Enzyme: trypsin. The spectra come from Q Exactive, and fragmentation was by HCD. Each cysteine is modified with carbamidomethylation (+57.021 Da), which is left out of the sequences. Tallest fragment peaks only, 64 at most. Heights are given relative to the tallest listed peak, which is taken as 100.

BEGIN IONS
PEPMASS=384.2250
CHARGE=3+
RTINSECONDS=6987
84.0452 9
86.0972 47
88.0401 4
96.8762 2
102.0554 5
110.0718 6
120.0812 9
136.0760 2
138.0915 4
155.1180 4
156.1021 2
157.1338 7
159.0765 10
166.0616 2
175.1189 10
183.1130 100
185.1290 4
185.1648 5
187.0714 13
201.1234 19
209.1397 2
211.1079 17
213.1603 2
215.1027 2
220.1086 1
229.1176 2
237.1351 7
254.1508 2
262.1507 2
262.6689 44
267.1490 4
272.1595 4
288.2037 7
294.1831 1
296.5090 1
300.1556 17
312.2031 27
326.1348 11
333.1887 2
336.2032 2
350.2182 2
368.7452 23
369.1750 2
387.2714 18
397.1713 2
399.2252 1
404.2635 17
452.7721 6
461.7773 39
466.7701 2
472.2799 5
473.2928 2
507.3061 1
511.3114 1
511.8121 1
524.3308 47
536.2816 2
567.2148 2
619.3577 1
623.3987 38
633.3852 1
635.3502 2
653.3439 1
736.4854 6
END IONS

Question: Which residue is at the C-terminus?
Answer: The residue is arginine (R).

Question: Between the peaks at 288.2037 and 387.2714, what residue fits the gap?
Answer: The separation is 99.0677, consistent with valine (V) at residue mass 99.0684.

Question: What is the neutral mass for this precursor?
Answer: Taking the proton mass 1.00728 off the m/z and then multiplying by 3 gives 1149.653 Da.

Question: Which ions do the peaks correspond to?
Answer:
175.12: y1
288.20: y2
387.27: y3
524.33: y4
262.67: y4(2+)
623.40: y5
312.20: y5(2+)
736.49: y6
368.75: y6(2+)
404.26: y7(2+)
461.78: y8(2+)
511.31: y9(2+)
229.12: b2
507.31: y4-17
452.77: y8-18(2+)
211.11: b2-18
326.13: b3-18
397.17: b4-18
102.06: a1
201.12: a2
157.13: int(AI-28)
159.08: int(DA-28)
185.13: int(AI)
185.16: int(IV-28)
187.07: int(DA)
209.14: int(VH-28)
213.16: int(IV)
215.10: int(VD)
237.14: int(VH)
300.16: int(DAI)
336.20: int(VHV)
350.22: int(IVH)
399.23: int(VDAI)
84.05: Imm-E-18
86.10: Imm-L/I
88.04: Imm-D
110.07: Imm-H
511.81: y9(2+) isotope

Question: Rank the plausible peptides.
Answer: EVDAIVHVIR
Certainty: 0.99
Other contenders: -

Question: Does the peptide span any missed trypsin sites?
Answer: Count: 0.